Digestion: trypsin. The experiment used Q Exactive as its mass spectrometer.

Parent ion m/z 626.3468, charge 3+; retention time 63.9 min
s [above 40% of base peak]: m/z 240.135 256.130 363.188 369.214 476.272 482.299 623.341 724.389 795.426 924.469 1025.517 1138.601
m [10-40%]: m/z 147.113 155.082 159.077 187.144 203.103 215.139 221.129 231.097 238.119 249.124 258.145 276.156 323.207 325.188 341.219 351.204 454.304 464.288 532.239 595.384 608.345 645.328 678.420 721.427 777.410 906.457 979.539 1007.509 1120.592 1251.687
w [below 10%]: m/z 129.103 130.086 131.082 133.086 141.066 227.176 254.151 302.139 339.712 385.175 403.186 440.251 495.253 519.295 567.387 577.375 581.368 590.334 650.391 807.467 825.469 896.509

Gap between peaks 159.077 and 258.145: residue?
They sit 99.068 apart, and that matches valine (V) (residue mass 99.068).

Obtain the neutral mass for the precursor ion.
First m/z − 1.00728, then × 3: 1876.019 Da.

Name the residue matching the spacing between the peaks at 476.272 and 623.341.
It works out to 147.069, which fits phenylalanine (F) (residue mass 147.068).

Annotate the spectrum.
147.113 y1+ +K, 276.156 y2+ +E, 363.188 y3+ +S, 476.272 y4+ +I, 623.341 y5+ +F, 724.389 y6+ +T, 795.426 y7+ +A, 924.469 y8+ +E, 1025.517 y9+ +T, 1138.601 y10+ +I, 1251.687 y11+ +L, 159.077 b2+ +AS, 258.145 b3+ +V, 129.103 y1-H2O+, 130.086 y1-NH3+, 777.410 y7-H2O+, 906.457 y8-H2O+, 1007.509 y9-H2O+, 1120.592 y10-H2O+, 141.066 b2-H2O+, 240.135 b3-H2O+, 495.253 b6-H2O+, 608.345 b7-H2O+, 721.427 b8-H2O+, 131.082 a2+, 155.082 int(PG), 187.144 int(TL-CO), 203.103 int(TE-CO), 215.139 int(TL), 221.129 int(TF-CO), 227.176 int(LL), 231.097 int(TE), 238.119 int(PGT-H2O), 249.124 int(TF), 254.151 int(VPG), 256.130 int(PGT), 369.214 int(PGTL), 403.186 int(TEAT), 482.299 int(PGTLL), 595.384 int(PGTLLI)

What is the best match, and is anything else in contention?
ASVPGTLLITEATFISEK
Confidence: high

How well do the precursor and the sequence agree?
Error in ppm: -0.4 (calculated m/z 626.3471).

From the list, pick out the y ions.
y1, y2, y3, y4, y5, y6, y7, y8, y9, y10 and y11.

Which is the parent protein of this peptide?
mRNA-dihydrouridine synthase DUS3 (FUG_LOCUS211493, A0A4E9ECL9, Gibberella zeae), residues 495 to 512; the same sequence is also encoded elsewhere (other genes: 1).